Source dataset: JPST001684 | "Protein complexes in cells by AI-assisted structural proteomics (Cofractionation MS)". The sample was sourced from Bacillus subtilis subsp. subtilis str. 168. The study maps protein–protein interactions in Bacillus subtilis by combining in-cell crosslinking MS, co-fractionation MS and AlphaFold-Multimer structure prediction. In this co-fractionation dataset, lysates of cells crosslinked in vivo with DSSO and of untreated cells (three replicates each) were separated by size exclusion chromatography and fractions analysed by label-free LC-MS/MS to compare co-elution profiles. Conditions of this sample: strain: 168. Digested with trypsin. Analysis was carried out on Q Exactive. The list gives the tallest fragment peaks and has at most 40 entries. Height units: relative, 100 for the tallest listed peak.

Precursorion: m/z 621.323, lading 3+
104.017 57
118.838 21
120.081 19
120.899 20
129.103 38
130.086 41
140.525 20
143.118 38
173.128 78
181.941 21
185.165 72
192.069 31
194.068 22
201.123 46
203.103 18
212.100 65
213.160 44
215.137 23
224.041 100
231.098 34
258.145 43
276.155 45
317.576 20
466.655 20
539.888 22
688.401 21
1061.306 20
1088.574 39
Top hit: LSLTEETPAIRPYDEK 60%
Assignments: 173.128 (a(2)+); 201.123 (b(2)+); 276.155 (y(2)+); 258.145 (y(2)-H2O+); 130.086 (y(1)-NH3+); 1088.574 (y(9)+); 129.103 (y(1)-H2O+)